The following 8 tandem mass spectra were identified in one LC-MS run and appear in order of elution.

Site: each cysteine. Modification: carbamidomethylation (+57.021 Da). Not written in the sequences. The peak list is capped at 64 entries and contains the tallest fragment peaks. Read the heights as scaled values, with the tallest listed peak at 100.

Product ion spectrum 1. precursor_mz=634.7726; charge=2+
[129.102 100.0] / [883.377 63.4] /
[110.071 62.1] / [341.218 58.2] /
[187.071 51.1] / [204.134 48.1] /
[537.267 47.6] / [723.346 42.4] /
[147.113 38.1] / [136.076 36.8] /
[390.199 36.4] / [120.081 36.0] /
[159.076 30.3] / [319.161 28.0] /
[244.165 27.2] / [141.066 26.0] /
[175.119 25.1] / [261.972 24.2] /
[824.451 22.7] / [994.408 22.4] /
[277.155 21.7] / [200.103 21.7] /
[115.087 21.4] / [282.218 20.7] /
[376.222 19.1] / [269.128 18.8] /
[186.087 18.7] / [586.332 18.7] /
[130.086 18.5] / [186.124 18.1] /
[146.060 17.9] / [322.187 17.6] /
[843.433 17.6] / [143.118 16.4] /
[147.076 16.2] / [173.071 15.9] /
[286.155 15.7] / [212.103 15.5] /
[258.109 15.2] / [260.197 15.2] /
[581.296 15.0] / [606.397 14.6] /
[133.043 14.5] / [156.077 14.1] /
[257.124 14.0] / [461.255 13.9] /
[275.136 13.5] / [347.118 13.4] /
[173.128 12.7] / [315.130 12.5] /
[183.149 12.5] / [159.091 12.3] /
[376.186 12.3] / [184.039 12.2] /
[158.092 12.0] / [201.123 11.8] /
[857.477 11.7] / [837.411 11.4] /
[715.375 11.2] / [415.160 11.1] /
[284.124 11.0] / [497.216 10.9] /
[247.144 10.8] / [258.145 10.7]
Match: ADAQCWFADGK
P(correct): 99%
Theoretical neutral mass: 1267.5292 Da | Matched intensity: 43%
Peaks accounted for: [(120.08, "imm F"), (129.10, "y1-H2O"), (130.09, "y1-NH3"), (133.04, "imm C(cam)"), (147.11, "y1"), (159.08, "a2"), (159.09, "imm W"), (186.12, "y2-H2O"), (187.07, "b2"), (204.13, "y2"), (258.11, "b3"), (315.13, "internal-DAQ"), (319.16, "y3"), (390.20, "y4"), (497.22, "y8-H2O²⁺"), (537.27, "y5"), (723.35, "y6"), (883.38, "y7"), (994.41, "y8-NH3")]

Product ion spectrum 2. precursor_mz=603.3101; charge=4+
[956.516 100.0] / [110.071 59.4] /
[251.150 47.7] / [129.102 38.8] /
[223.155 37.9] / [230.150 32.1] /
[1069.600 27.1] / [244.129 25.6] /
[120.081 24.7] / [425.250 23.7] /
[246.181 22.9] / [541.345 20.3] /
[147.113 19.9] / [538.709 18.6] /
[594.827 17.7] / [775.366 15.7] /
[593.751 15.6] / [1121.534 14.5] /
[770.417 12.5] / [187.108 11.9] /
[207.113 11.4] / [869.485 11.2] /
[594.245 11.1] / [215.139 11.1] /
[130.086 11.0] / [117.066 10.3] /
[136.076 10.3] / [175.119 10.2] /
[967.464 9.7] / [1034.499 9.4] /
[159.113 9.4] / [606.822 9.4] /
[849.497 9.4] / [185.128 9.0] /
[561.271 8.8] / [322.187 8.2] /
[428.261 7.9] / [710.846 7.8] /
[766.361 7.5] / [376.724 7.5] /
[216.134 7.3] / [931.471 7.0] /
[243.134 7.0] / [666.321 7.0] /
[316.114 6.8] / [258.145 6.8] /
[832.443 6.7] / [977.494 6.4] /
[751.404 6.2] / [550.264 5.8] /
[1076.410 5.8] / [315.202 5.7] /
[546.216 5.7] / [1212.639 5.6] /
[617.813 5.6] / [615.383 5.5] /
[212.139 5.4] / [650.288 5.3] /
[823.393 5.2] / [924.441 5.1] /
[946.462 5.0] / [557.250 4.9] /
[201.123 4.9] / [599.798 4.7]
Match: VSFSKPDSHGGVPINHYQVDVK
P(correct): 90%
Theoretical neutral mass: 2409.2077 Da | Matched intensity: 28%
Peaks accounted for: [(110.07, "imm H"), (120.08, "imm F"), (129.10, "y1-H2O"), (130.09, "y1-NH3"), (136.08, "imm Y"), (147.11, "y1"), (159.11, "a2"), (187.11, "b2"), (246.18, "y2"), (550.26, "b11²⁺"), (599.80, "b12²⁺"), (606.82, "y10²⁺"), (751.40, "y6"), (931.47, "y17²⁺"), (967.46, "b9-H2O"), (1212.64, "y10")]

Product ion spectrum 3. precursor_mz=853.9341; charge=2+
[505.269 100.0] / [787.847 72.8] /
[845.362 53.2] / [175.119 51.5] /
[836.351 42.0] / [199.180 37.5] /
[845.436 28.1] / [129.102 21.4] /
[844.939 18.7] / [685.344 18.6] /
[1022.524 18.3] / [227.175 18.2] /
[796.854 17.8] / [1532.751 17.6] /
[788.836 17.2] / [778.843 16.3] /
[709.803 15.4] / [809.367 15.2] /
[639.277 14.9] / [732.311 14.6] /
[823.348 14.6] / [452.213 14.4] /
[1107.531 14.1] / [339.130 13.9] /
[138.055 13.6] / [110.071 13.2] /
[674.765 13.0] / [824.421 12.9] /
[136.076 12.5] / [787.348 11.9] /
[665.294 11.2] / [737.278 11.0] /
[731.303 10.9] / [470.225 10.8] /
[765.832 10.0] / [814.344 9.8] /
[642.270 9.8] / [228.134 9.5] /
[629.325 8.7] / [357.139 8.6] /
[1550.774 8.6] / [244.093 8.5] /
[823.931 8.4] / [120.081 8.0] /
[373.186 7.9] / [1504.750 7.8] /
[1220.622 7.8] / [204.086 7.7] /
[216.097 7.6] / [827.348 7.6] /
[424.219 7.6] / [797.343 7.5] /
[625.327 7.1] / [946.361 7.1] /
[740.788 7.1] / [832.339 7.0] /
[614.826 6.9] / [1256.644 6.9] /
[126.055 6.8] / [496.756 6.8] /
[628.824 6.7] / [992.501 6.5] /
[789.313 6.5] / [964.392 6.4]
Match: [Gln->pyro-Glu]-QASSLIDRPAPHFER
P(correct): 90%
Theoretical neutral mass: 1705.8536 Da | Matched intensity: 38%
Peaks accounted for: [(110.07, "imm H"), (120.08, "imm F"), (175.12, "y1"), (339.13, "b4-H2O"), (357.14, "b4"), (452.21, "b5-H2O"), (470.23, "b5"), (496.76, "y8-NH3²⁺"), (505.27, "y8²⁺"), (628.82, "b12²⁺"), (629.33, "b12²⁺+i"), (685.34, "y5"), (844.94, "parent-H2O²⁺"), (845.44, "parent-H2O²⁺+i"), (992.50, "y8-NH3"), (1022.52, "b10"), (1107.53, "y9-NH3"), (1220.62, "y10-NH3"), (1256.64, "b12"), (1504.75, "a14"), (1532.75, "b14")]

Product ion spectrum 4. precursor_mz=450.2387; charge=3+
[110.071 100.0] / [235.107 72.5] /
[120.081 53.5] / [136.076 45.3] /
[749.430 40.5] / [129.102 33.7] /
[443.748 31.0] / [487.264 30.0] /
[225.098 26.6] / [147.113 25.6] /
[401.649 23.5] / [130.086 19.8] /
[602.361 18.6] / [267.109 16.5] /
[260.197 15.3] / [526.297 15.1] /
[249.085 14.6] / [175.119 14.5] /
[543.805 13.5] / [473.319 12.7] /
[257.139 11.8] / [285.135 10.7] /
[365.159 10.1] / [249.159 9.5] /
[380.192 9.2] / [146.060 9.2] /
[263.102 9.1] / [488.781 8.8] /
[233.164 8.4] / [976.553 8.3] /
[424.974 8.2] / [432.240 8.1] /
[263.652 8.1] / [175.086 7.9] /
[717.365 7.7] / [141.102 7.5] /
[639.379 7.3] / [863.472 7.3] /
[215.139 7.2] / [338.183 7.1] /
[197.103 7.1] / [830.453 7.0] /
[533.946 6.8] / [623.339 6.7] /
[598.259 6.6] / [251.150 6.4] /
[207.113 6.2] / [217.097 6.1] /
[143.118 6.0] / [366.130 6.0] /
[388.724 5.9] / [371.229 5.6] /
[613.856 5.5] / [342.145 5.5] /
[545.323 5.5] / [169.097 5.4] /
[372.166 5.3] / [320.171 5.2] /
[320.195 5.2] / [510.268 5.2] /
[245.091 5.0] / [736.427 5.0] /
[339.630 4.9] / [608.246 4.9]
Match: DFISHFEGLKR
P(correct): 99%
Theoretical neutral mass: 1347.6935 Da | Matched intensity: 51%
Peaks accounted for: [(110.07, "imm H"), (120.08, "imm F"), (175.12, "y1"), (197.10, "internal-SH-CO"), (225.10, "internal-SH"), (235.11, "a2"), (245.09, "b2-H2O"), (257.14, "internal-HF-CO"), (263.10, "b2"), (285.14, "internal-HF"), (320.17, "internal-ISH-H2O"), (338.18, "internal-ISH"), (372.17, "internal-SHF"), (443.75, "y7²⁺"), (473.32, "y4"), (487.26, "y8²⁺"), (543.81, "y9²⁺"), (602.36, "y5"), (749.43, "y6")]
Probable second peptide in the scan: NPAYEHILSHLHEIK (4+), giving y1 147.11, y2 260.20, y4 526.30, y5 639.38, y7 863.47, y8 976.55

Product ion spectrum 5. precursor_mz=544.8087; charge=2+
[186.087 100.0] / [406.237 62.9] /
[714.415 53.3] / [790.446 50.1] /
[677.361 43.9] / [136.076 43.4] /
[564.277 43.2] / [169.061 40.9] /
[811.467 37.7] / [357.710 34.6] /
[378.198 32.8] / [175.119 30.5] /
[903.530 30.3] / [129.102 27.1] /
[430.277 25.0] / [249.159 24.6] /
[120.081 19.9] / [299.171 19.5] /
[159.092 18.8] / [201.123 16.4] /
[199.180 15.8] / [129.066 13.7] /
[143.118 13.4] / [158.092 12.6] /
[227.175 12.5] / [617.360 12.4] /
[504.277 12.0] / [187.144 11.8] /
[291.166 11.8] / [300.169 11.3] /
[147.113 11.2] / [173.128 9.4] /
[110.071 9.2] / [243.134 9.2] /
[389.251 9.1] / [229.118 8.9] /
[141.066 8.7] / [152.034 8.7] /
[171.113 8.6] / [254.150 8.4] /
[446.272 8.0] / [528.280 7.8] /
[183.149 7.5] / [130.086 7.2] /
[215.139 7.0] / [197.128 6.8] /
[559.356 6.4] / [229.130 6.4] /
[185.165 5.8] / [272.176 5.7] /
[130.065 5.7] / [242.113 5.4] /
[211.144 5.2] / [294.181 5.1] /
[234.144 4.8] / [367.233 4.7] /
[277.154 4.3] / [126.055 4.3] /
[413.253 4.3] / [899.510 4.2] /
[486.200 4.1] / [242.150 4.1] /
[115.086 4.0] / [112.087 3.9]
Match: GQILLWSGSK
P(correct): 99%
Theoretical neutral mass: 1087.6026 Da | Matched intensity: 41%
Peaks accounted for: [(129.10, "y1-H2O"), (130.09, "y1-NH3"), (147.11, "y1"), (158.09, "a2"), (159.09, "imm W"), (169.06, "b2-NH3"), (186.09, "b2"), (234.14, "y2"), (291.17, "y3"), (299.17, "b3"), (378.20, "y4"), (413.25, "internal-LLW"), (564.28, "y5"), (677.36, "y6"), (790.45, "y7"), (903.53, "y8")]

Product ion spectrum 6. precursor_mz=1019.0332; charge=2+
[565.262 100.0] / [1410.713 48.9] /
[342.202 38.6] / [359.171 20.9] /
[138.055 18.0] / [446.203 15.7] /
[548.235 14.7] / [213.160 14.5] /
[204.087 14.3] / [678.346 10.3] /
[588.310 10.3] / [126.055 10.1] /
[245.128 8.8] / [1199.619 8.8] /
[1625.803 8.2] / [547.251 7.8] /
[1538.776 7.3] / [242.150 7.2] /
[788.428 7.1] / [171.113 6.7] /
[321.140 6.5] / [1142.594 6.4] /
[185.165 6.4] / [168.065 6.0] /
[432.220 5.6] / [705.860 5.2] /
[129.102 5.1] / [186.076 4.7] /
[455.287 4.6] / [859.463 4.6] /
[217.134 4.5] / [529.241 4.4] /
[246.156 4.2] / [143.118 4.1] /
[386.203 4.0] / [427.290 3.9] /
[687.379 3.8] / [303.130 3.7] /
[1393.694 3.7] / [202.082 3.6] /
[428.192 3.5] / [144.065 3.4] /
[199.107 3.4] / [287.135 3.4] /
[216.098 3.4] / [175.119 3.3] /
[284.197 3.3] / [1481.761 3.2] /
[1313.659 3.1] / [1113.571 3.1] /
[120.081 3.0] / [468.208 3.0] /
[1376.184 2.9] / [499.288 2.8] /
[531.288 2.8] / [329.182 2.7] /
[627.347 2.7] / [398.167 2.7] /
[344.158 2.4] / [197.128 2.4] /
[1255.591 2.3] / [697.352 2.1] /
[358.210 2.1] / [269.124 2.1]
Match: AVLQSGAPNGPWATVGVGEAR
P(correct): 99%
Theoretical neutral mass: 2036.0439 Da | Matched intensity: 36%
Peaks accounted for: [(143.12, "a2"), (171.11, "b2"), (175.12, "y1"), (216.10, "internal-SGA"), (246.16, "y2"), (269.12, "internal-PNG"), (284.20, "b3"), (329.18, "internal-LQS"), (344.16, "internal-QSGA"), (359.17, "internal-WAT"), (386.20, "internal-LQSG"), (432.22, "y4"), (499.29, "b5"), (531.29, "y5"), (588.31, "y6"), (627.35, "b7"), (687.38, "y7"), (697.35, "y14-NH3²⁺"), (705.86, "y14²⁺"), (788.43, "y8"), (859.46, "y9"), (1142.59, "y11"), (1199.62, "y12"), (1313.66, "y13"), (1393.69, "y14-NH3"), (1410.71, "y14"), (1481.76, "y15"), (1538.78, "y16"), (1625.80, "y17")]

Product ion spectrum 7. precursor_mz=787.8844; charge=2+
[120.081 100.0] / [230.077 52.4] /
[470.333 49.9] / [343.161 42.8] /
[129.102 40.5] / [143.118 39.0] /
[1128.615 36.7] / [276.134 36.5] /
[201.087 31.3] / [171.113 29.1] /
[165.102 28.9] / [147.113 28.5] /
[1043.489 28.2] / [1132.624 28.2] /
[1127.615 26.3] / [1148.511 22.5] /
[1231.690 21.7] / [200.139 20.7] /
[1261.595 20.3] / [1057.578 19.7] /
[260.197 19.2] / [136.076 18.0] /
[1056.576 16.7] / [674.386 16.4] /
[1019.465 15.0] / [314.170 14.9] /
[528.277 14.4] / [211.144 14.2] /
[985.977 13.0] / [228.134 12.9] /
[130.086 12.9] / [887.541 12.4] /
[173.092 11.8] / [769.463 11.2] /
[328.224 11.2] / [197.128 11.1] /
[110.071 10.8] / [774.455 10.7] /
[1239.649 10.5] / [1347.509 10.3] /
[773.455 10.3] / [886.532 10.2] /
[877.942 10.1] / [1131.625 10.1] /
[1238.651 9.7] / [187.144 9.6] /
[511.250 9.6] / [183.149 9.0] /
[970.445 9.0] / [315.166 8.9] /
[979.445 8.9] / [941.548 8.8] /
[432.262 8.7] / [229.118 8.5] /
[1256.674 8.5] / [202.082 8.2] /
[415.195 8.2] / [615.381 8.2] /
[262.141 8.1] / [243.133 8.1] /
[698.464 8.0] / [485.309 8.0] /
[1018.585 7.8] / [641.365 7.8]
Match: EAILEEDDDLWVK
P(correct): 90%
Theoretical neutral mass: 1573.7512 Da | Matched intensity: 17%
Peaks accounted for: [(129.10, "y1-H2O"), (130.09, "y1-NH3"), (147.11, "y1"), (173.09, "a2"), (201.09, "b2"), (314.17, "b3"), (432.26, "y3"), (1019.47, "y8"), (1148.51, "y9"), (1261.60, "y10")]

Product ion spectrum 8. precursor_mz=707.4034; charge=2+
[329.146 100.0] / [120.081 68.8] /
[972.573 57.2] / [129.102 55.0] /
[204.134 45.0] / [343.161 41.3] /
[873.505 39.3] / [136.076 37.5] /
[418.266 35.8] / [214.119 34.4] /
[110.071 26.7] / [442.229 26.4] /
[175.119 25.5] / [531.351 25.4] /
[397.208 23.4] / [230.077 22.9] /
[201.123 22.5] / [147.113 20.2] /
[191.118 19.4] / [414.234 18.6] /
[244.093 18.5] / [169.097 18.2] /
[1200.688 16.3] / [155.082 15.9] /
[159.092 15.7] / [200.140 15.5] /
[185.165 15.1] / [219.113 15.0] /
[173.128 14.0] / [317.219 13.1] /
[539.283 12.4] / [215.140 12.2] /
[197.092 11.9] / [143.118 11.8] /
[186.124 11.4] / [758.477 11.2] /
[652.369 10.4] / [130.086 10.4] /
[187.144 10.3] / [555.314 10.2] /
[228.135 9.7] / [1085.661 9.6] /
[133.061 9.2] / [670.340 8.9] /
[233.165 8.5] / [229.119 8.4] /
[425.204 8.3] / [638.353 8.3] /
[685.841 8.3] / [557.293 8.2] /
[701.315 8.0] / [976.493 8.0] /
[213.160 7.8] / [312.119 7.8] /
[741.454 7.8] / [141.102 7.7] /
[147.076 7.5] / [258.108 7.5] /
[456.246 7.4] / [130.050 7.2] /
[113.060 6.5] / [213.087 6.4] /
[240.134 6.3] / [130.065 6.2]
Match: VNDIVDQVITIGK
P(correct): 99%
Theoretical neutral mass: 1412.7875 Da | Matched intensity: 63%
Peaks accounted for: [(129.10, "y1-H2O"), (130.09, "y1-NH3"), (147.11, "y1"), (185.17, "internal-IV-CO"), (186.12, "a2"), (187.14, "internal-IT-CO"), (197.09, "b2-NH3"), (200.14, "internal-QV-CO"), (201.12, "internal-DI-CO"), (204.13, "y2"), (213.16, "internal-IV"), (214.12, "b2"), (215.14, "internal-IT"), (228.14, "internal-QV"), (229.12, "internal-DI"), (230.08, "internal-ND"), (244.09, "internal-DQ"), (312.12, "b3-NH3"), (317.22, "y3"), (329.15, "b3"), (343.16, "internal-NDI"), (414.23, "a4"), (418.27, "y4"), (425.20, "b4-NH3"), (442.23, "b4"), (456.25, "internal-IVDQ"), (531.35, "y5"), (741.45, "y7-NH3"), (758.48, "y7"), (873.51, "y8"), (972.57, "y9"), (1085.66, "y10"), (1200.69, "y11")]

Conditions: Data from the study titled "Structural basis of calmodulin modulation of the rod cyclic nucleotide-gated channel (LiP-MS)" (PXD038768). Organism: Bos taurus. Conditions of this sample: material: rod outer segment membranes. The enzyme used for digestion was trypsin. Instrument = Orbitrap Exploris 480; fragmentation = HCD.